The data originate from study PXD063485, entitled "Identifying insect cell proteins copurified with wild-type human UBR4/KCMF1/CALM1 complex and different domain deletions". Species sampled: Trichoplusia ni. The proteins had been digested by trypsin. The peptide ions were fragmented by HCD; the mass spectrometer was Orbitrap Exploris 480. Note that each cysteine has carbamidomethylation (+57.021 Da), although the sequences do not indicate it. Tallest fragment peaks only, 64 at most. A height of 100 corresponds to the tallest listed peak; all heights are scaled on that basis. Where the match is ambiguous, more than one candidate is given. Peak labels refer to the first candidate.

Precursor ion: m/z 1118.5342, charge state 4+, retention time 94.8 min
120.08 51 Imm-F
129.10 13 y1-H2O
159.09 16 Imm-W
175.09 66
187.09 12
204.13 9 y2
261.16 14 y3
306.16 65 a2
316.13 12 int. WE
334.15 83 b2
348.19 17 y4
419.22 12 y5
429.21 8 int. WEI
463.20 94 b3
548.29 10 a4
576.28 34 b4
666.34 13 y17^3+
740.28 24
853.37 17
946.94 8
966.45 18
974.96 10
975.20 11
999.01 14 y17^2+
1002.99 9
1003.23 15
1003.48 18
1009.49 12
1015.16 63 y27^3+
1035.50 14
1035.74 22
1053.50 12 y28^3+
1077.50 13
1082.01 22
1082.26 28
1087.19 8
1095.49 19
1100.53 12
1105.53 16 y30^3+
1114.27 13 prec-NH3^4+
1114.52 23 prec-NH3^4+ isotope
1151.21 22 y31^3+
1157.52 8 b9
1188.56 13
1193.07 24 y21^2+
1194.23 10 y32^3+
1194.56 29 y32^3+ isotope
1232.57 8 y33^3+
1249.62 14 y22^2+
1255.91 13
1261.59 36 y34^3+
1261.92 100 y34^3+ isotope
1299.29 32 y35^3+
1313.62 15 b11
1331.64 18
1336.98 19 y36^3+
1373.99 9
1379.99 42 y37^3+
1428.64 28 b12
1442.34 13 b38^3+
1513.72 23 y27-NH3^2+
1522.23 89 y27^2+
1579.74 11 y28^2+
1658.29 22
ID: FWEIISDEHGVDPNGNYIGESDLQRERINVYYNEASGGK
Match confidence: fairly confident, 90%
PTMs: none
Chemical formula: C196H288N54O67
Calculated monoisotopic mass: 4470.0789 Da
Cleavages seen: 18 of 38
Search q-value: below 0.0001
Source protein: Tubulin beta chain (LOC113508948, A0A7E5X5Y1)
Position in protein: 20-58
Protein's organism: Trichoplusia ni
Order taken from the database: F1-W2, G10-V11, P13-Y17, G19-D22, L23-E34